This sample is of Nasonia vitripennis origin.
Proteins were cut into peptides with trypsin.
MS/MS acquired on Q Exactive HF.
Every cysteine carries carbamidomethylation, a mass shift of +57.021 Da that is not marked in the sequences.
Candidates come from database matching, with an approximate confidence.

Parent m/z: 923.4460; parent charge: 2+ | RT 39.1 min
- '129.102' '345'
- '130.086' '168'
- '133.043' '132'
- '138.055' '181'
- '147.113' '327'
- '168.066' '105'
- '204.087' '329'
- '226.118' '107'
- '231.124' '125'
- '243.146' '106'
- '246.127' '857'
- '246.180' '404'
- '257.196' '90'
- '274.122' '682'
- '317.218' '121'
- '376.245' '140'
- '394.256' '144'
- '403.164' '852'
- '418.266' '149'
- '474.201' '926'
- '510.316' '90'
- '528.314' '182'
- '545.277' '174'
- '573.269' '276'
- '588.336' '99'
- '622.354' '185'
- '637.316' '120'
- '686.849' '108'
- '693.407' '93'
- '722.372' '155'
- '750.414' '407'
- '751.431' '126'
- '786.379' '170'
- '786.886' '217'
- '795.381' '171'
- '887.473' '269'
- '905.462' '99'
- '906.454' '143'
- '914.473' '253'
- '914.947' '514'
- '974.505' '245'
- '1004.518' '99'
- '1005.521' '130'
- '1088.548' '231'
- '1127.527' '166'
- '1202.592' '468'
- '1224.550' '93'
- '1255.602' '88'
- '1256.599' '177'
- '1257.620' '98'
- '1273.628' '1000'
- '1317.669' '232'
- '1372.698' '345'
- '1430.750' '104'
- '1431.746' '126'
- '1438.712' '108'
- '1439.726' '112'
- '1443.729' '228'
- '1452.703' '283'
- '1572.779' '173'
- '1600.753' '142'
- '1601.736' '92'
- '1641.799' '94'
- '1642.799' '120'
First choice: CLEAVANNSHGAGFTAVK
Assignment confidence: confident
Competing matches: none
Modified residues: only the fixed ones
Molecular formula: C78H124N24O26S
Theoretical neutral mass: 1844.8839 Da
Precursor error: -3.5 ppm
Matched intensity: 65%
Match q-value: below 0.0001
Neutral mass: 1844.877 Da
Order not fixed by the main ion series: C1-L2, G11-A12, G13-F14
Matched peaks: [(147.11, "y1"), (246.18, "y2"), (317.22, "y3"), (418.27, "y4"), (622.35, "y6"), (750.41, "y8"), (887.47, "y9"), (974.51, "y10"), (1088.55, "y11"), (1202.59, "y12"), (1273.63, "y13"), (637.32, "y13++"), (1372.70, "y14"), (686.85, "y14++"), (1443.73, "y15"), (722.37, "y15++"), (1572.78, "y16"), (786.89, "y16++"), (274.12, "b2"), (403.16, "b3"), (474.20, "b4"), (573.27, "b5"), (1224.55, "b12"), (129.10, "y1-H2O"), (130.09, "y1-NH3"), (1256.60, "y13-NH3"), (133.04, "a1"), (246.13, "a2"), (545.28, "a5")]